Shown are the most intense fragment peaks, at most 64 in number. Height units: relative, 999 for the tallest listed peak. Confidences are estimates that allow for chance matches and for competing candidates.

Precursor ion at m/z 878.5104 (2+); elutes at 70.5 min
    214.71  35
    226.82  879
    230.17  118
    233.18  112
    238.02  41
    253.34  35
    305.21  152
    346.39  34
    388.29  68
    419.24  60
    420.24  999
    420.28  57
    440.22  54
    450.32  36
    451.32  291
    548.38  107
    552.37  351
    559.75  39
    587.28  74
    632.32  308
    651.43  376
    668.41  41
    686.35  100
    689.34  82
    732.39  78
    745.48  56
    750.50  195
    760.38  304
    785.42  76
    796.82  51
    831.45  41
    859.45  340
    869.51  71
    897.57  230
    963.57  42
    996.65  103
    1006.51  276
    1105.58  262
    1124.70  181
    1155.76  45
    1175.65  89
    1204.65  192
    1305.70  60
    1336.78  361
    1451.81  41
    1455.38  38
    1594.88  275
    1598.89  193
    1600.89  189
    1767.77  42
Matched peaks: y1 +K[TMTpro] at 451.32, y2 +T at 552.37, y3 +V at 651.43, y4 +V at 750.50, y5 +F at 897.57, y8 +GAV at 1124.70, y10 +PD at 1336.78, b1 +[TMTpro]-D at 420.24, b3 +PD at 632.32, b4 +G at 689.34, b5 +A at 760.38, b6 +V at 859.45, b7 +F at 1006.51, b8 +V at 1105.58, b9 +V at 1204.65, b10 +T at 1305.70, a6 at 831.45, p-H2O^2 at 869.51, internal PDGAV at 440.22, internal PDGAVF at 587.28, cleaved tag at 305.21
Top hit: [TMTpro]-DPDGAVFVVTK[TMTpro] 99%
Modified residues: a TMTpro tag on the N-terminus and a TMTpro tag on K11; Elemental formula: C68[13C]14H132N14[15N]4O23; Error: -0.1 ppm; Bonds covered: 9 of 10; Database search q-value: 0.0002; Observed mass: 1755.006 Da; Stretches of unproven order: P2-D3

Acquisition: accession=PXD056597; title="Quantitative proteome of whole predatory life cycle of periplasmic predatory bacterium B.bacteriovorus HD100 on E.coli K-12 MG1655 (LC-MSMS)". Species: Bdellovibrio bacteriovorus HD100. Sample details: strain: HD100 and K-12 MG1655; material: cell pellet; genotype: wild type; medium: Ca/HEPES buffer. Peptides were generated by digestion with trypsin. These spectra were measured on Orbitrap Fusion Lumos.